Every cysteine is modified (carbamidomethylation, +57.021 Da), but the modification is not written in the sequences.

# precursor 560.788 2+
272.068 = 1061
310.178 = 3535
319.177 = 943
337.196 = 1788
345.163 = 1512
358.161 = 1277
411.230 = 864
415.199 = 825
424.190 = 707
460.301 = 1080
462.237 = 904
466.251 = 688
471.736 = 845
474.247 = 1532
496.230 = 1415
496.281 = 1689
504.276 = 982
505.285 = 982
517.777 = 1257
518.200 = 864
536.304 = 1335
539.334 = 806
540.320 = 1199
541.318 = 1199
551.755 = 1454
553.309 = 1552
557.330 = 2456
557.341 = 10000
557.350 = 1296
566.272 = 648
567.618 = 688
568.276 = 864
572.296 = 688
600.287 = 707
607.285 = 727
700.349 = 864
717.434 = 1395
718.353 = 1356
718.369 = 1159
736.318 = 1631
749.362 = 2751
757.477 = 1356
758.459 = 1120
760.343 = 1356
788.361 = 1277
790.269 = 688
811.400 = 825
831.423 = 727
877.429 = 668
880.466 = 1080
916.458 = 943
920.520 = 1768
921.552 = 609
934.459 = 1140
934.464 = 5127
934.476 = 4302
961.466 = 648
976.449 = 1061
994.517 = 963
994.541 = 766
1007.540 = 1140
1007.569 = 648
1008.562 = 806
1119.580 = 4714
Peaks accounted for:
310.178 y2+
749.362 y5+
877.429 y6+
934.464 y7+
811.400 b7+
916.458 y7-H2O+
First choice: SVGKEFYYK (90%)
Chemical formula: C54H77N11O15 | Explained intensity: 15%

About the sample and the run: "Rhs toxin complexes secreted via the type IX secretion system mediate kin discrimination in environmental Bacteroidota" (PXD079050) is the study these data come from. The sample originates from Chryseobacterium nematophagum. Recorded for this sample: material: culture supernatant (secreted proteins); genotype: wild type; time: overnight culture; extract: TCA precipitation. Proteolysis was carried out with trypsin. The instrument was timsTOF HT.